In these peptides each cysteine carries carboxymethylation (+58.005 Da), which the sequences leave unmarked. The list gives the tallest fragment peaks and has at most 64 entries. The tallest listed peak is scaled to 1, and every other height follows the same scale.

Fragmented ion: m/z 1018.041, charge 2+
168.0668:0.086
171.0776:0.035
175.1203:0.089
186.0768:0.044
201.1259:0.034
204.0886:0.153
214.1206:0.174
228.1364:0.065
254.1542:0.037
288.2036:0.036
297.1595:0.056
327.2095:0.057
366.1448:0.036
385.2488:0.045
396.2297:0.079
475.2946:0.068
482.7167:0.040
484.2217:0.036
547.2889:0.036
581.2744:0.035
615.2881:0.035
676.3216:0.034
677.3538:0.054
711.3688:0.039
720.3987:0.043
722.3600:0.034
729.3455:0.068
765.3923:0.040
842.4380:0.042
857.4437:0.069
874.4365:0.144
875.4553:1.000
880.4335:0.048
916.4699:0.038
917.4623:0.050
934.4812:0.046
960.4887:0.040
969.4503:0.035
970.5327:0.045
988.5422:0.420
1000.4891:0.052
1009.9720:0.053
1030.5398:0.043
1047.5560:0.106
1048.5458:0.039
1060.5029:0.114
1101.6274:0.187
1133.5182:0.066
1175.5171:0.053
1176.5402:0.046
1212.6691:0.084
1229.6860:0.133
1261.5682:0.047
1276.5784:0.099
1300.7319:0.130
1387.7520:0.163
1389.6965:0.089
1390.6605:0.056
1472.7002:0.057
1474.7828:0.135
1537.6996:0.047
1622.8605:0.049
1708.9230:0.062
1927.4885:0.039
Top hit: VNLSFSSAQILPTSDTNLK
Assignment confidence: 99%
PTMs: none
Formula: C89H147N23O31
Theoretical neutral mass: 2034.0633 Da
Matched intensity: 57%
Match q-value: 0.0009
Neutral mass: 2034.067 Da
Residues whose order the peaks leave open: V1-N2, S4-F5, P12-T13, S14-D15, T16-K19
Labelled peaks:
168.0668:0.086 [unassigned]
171.0776:0.035 [unassigned]
175.1203:0.089 [unassigned]
186.0768:0.044 [unassigned]
201.1259:0.034 [LS internal]
204.0886:0.153 [unassigned]
214.1206:0.174 [b2]
228.1364:0.065 [NL internal]
254.1542:0.037 [unassigned]
288.2036:0.036 [unassigned]
297.1595:0.056 [unassigned]
327.2095:0.057 [b3]
366.1448:0.036 [unassigned]
385.2488:0.045 [unassigned]
396.2297:0.079 [b4-H2O]
475.2946:0.068 [y4]
482.7167:0.040 [unassigned]
484.2217:0.036 [unassigned]
547.2889:0.036 [unassigned]
581.2744:0.035 [unassigned]
615.2881:0.035 [unassigned]
676.3216:0.034 [unassigned]
677.3538:0.054 [y6]
711.3688:0.039 [unassigned]
720.3987:0.043 [unassigned]
722.3600:0.034 [unassigned]
729.3455:0.068 [unassigned]
765.3923:0.040 [unassigned]
842.4380:0.042 [unassigned]
857.4437:0.069 [y8-H2O]
874.4365:0.144 [unassigned]
875.4553:1.000 [y8]
880.4335:0.048 [unassigned]
916.4699:0.038 [b9-H2O]
917.4623:0.050 [unassigned]
934.4812:0.046 [b9]
960.4887:0.040 [unassigned]
969.4503:0.035 [unassigned]
970.5327:0.045 [y9-H2O]
988.5422:0.420 [y9]
1000.4891:0.052 [unassigned]
1009.9720:0.053 [unassigned]
1030.5398:0.043 [b10-NH3]
1047.5560:0.106 [b10]
1048.5458:0.039 [unassigned]
1060.5029:0.114 [unassigned]
1101.6274:0.187 [y10]
1133.5182:0.066 [unassigned]
1175.5171:0.053 [unassigned]
1176.5402:0.046 [unassigned]
1212.6691:0.084 [y11-NH3]
1229.6860:0.133 [y11]
1261.5682:0.047 [unassigned]
1276.5784:0.099 [unassigned]
1300.7319:0.130 [y12]
1387.7520:0.163 [y13]
1389.6965:0.089 [unassigned]
1390.6605:0.056 [unassigned]
1472.7002:0.057 [unassigned]
1474.7828:0.135 [y14]
1537.6996:0.047 [unassigned]
1622.8605:0.049 [unassigned]
1708.9230:0.062 [unassigned]
1927.4885:0.039 [unassigned]
Looks chimeric with: ASILIM[Oxidation]LTDGEPTEGVTDR/2 at m/z 1017.51, with 175.1203 = y1, 385.2488 = b4, 547.2889 = y5, 874.4365 = y8, 1060.5029 = y10, 1276.5784 = y12

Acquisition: Sampled organism(s): Sus scrofa. Sample details: material: small intestinal submucosa; treatment: decellularized (commercial). Digested with trypsin. Mass spectrometer: Orbitrap Fusion.